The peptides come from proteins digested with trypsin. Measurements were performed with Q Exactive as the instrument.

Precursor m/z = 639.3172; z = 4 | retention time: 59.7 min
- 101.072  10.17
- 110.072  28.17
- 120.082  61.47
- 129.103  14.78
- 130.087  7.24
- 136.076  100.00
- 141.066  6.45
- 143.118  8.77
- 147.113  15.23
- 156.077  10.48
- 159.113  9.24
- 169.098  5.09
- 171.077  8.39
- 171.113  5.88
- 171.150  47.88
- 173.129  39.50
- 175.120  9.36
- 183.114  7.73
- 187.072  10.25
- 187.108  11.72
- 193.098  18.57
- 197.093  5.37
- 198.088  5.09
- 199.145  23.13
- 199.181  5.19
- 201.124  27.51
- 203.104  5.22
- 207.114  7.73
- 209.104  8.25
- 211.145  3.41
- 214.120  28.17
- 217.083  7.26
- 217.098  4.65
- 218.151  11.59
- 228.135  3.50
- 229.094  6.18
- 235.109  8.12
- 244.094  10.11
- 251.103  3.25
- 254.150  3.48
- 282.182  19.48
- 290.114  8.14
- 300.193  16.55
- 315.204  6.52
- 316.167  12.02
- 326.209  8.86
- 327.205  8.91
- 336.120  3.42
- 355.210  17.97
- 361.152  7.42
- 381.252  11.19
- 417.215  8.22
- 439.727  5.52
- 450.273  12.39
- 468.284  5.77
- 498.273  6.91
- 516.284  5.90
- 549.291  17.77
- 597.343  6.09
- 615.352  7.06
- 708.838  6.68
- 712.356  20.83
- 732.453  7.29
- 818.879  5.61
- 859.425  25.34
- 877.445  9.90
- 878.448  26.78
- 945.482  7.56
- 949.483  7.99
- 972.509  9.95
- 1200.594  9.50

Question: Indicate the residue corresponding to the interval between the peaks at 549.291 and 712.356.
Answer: With a residue mass of 163.063, tyrosine (Y) matches the gap of 163.065.

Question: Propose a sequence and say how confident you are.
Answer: VVTVFSVADGYSENNLFYGHHAK (very strong, 99%)

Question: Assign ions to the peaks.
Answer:
147.11  y1
218.15  y2
355.21  y3
549.29  y5
712.36  y6
859.43  y7
972.51  y8
1200.59  y10
708.84  y12(2+)
818.88  y14(2+)
199.15  b2
300.19  b3
129.10  y1-H2O
130.09  y1-NH3
201.12  y2-NH3
282.18  b3-H2O
381.25  b4-H2O
615.35  b6-H2O
171.15  a2
143.12  internal VA-CO
159.11  internal SV-CO
169.10  internal SV-H2O
171.11  internal VA
187.07  internal AD
187.11  internal SV
207.11  internal FS-CO
209.10  internal HA
217.08  internal SE
217.10  internal FS-H2O
228.14  internal NL
229.09  internal NN
235.11  internal FS
244.09  internal EN
251.10  internal YS
336.12  internal DGY
110.07  immonium H
120.08  immonium F
136.08  immonium Y

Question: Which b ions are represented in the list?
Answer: b2 and b3.

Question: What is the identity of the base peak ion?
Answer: The annotation at m/z 136.076 is immonium Y, which stands for the immonium ion of tyrosine.